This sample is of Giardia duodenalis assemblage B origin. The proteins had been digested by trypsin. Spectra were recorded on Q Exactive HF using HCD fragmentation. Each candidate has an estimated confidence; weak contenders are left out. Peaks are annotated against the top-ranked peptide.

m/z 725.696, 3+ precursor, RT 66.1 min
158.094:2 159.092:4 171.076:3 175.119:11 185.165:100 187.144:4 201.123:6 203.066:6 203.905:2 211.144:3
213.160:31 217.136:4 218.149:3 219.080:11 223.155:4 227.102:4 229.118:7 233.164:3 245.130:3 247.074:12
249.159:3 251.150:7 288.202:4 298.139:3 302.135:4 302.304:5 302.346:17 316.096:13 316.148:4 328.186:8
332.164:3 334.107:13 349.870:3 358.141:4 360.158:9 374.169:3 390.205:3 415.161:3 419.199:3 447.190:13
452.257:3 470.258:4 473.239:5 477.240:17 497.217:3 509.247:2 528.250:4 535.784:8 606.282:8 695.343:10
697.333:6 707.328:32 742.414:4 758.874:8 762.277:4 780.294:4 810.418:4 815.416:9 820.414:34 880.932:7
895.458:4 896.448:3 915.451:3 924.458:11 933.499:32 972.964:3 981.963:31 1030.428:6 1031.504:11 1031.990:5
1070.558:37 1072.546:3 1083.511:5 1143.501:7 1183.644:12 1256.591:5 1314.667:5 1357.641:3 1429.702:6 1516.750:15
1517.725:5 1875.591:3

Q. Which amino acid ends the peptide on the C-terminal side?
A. R (arginine).

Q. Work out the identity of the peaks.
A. 185.17 a2 | 1070.56 y9 | 820.41 y7 | 933.50 y8 | 707.33 y6 | 213.16 b2 | 981.96 y17++ | 477.24 y4 | 1516.75 y13 | 316.10 int. DSM-H2O | 334.11 int. DSM | 447.19 int. DSML | 247.07 int. DM | 1183.64 y10 | 924.46 y16++ | 1031.50 y18++ | 219.08 int. SM | 175.12 y1 | 815.42 y14++ | 360.16 int. DML | 606.28 y5 | 758.87 y13++ | 328.19 b3 | 535.78 y9++ | 880.93 y15++ | 251.15 int. LH | 201.12 int. LS | 1429.70 y12 | 203.07 int. DS | 1314.67 y11 | 217.14 int. ML-CO | 316.15 int. LSD | 528.25 b5-H2O | 223.16 int. LH-CO | 302.14 int. VDS | 332.16 int. SML | 972.96 y17-H2O++ | 915.45 y16-H2O++ | 390.21 y3 | 245.13 int. ML | 298.14 int. LSD-H2O | 497.22 int. DMLH | 158.09 y1-NH3

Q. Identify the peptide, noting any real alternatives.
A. IVDSMLSDMLHLITESTNR
How sure: almost certain